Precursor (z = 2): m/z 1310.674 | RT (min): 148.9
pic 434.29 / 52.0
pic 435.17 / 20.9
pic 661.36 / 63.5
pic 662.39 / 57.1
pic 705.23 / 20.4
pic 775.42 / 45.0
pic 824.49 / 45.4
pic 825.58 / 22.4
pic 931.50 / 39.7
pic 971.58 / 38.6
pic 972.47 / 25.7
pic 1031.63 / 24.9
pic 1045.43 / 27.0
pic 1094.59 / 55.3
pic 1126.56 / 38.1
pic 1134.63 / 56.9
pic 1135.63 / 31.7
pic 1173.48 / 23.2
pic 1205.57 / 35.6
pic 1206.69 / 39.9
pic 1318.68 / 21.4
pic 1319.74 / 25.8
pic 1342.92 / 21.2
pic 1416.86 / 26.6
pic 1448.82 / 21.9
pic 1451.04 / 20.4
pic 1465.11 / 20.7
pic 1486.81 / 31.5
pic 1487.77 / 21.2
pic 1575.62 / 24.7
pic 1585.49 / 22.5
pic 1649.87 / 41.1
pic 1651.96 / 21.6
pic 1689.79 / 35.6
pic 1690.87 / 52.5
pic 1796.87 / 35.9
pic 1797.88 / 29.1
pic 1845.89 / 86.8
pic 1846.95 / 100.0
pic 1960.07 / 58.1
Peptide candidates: {"(+304.21)-EPMIGVNQELAYFYPELFR": "99%"}
Mods: a TMTpro tag on the N-terminus
Calculated monoisotopic mass: 2619.3368 Da
Share of listed intensity explained: 67%
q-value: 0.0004
Observed mass: 2619.333 Da
Peak annotations: b1 = 434.29; y5 = 661.36; b4 = 775.42; y6 = 824.49; y6 isotope = 825.58; b6 = 931.50; y7 = 971.58; y7 isotope = 972.47; b7 or y17++ = 1045.43; y8 = 1134.63; y8 isotope = 1135.63; b8 = 1173.48; y9 = 1205.57; y10 = 1318.68; b11 = 1486.81; b11 isotope = 1487.77; y12 = 1575.62; b12 = 1649.87; y13 = 1689.79; b13 = 1796.87; b13 isotope = 1797.88; y15 = 1845.89; y15 isotope = 1846.95; b14 = 1960.07

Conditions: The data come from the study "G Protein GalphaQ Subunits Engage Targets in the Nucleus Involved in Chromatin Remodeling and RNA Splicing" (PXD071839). The material is from Homo sapiens. Experimental condition: strain: HEK293A; material: cells; extract: streptavidin pulldown of biotinylated proteins; multiplexed conditions: Galphaq(Q209L)-TurboID, Galphaq(wild type)-TurboID, TurboID-CaaX control. Cleaved with trypsin. Fragmentation: CID; instrument: Orbitrap Fusion. MS2 resolution: low (0.5 m/z tolerance).